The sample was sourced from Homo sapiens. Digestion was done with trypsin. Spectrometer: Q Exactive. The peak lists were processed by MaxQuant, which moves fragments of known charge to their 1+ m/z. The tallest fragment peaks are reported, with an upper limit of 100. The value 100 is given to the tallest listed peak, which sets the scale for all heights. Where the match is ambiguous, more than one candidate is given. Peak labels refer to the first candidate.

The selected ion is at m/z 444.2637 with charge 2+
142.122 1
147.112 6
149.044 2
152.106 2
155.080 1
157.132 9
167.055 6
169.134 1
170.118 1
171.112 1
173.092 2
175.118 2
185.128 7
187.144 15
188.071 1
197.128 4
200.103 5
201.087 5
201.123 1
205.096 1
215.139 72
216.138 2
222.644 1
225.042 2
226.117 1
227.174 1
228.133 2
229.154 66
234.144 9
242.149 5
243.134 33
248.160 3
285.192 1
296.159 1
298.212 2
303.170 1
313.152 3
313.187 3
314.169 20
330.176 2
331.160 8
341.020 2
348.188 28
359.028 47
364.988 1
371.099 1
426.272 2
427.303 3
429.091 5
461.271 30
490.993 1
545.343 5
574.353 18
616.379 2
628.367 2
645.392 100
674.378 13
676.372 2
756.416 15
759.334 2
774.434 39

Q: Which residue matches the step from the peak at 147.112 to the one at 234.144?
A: The gap comes to 87.032. The residue that fits is serine (S), residue mass 87.032.

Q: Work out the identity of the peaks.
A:
- y1 +K, 147.112
- y2 +S, 234.144
- y3 +N, 348.188
- y4 +L, 461.271
- y5 +L, 574.353
- y6 +A, 645.392
- y7 +E, 774.434
- b2 +LE, 243.134
- b3 +A, 314.169
- y3-H2O, 330.176
- y3-NH3, 331.160
- y6-NH3, 628.367
- y7-H2O, 756.416
- b3-H2O, 296.159
- a2, 215.139
- int. AL-CO, 157.132
- int. EA-CO, 173.092
- int. AL, 185.128
- int. EA, 201.087
- int. LL, 227.174
- int. LN, 228.133
- int. ALL, 298.212

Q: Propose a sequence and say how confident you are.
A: LEALLNSK - 0.99

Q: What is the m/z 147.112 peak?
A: m/z 147.112, ion y1, the last residue (K), charge 1+.

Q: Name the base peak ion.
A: The peak at m/z 645.392 is the ion y6, which here means the last 6 residues (ALLNSK), charge 1+.

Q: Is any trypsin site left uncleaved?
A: Zero.